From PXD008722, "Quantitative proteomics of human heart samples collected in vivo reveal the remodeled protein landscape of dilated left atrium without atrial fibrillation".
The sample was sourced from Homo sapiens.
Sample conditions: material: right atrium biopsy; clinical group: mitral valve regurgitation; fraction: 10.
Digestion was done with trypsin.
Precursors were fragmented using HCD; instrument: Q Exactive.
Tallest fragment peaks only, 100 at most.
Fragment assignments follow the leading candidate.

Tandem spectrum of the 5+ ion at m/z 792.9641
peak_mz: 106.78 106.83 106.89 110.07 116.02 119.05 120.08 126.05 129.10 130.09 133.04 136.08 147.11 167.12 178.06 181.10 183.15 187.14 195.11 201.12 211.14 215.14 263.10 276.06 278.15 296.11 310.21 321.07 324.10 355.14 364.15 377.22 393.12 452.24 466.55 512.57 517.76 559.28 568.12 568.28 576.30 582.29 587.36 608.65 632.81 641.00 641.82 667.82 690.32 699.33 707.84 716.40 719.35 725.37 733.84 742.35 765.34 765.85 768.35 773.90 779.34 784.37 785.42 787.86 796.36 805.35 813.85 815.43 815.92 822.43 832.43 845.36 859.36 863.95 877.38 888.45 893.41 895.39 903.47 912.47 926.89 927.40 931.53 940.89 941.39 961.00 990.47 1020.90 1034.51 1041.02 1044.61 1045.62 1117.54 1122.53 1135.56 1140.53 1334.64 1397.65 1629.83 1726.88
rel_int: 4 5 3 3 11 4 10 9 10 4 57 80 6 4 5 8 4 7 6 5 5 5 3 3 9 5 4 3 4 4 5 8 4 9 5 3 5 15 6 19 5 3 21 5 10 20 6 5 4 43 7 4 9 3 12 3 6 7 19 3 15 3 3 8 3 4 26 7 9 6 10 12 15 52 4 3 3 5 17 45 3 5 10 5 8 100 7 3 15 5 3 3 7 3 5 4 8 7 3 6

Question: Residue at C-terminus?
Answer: It is lysine (K).

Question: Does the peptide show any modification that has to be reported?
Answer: Yes. On the peptide: carbamidomethylation on C13, carbamidomethylation on C14, carbamidomethylation on C16 and carbamidomethylation on C21.

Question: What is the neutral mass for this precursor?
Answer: 3959.784 Da, i.e. (m/z − 1.00728) × 5.

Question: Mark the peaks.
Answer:
y1	147.11
y2	278.15
y3	377.22
y5	587.36
y6	716.40
y8	931.53
y9	1044.61
y14	1629.83
y15	1726.88
y15²⁺	863.95
y15³⁺	576.30
y16²⁺	912.47
y16³⁺	608.65
y17²⁺	961.00
y17³⁺	641.00
y18²⁺	1041.02
b2	215.14
b5	582.29
b6	719.35
b7	832.43
b8	903.47
b8²⁺	452.24
b9	1034.51
b9²⁺	517.76
b10	1135.56
b10²⁺	568.28
b11²⁺	641.82
b12	1397.65
b12²⁺	699.33
b12³⁺	466.55
b13²⁺	779.34
b14²⁺	859.36
b15²⁺	940.89
b16²⁺	1020.90
y1-H2O	129.10
y1-NH3	130.09
b10-H2O	1117.54
b10-H2O²⁺	559.28
b11-H2O²⁺	632.81
b12-H2O²⁺	690.32
a2	187.14
PP-CO internal	167.12
PI-CO internal	183.15
PP internal	195.11
IS internal	201.12
PI internal	211.14
FD internal	263.10
DC[Carbamidomethyl] internal	276.06
C[Carbamidomethyl]Y-CO internal	296.11
PIV internal	310.21
C[Carbamidomethyl]C[Carbamidomethyl] internal	321.07
C[Carbamidomethyl]Y internal	324.10
C[Carbamidomethyl]PP internal	355.14
TFD internal	364.15
imm(H)	110.07
imm(F)	120.08
imm(C(cam))	133.04
imm(Y)	136.08
b15²⁺ iso1	941.39
y9 iso1	1045.62

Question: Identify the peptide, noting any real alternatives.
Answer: TLTHEHLAMTFDC[Carbamidomethyl]C[Carbamidomethyl]YC[Carbamidomethyl]PPPPC[Carbamidomethyl]QEAISKEPIVMK [almost certain, 99%]

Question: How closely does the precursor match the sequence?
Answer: m/z (calc) = 792.9642; error = -0.1 ppm.

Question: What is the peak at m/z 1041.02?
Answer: Peak m/z 1041.02 -> y18²⁺: the last 18 residues (CPPPPCQEAISKEPIVMK), charge 2+.

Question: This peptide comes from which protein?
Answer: N-acetyltaurine hydrolase (PTER, Q96BW5), residues 23 to 55.

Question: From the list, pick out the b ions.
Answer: b2, b5, b6, b7, b8, b9, b10, b11, b12, b13, b14, b15 and b16.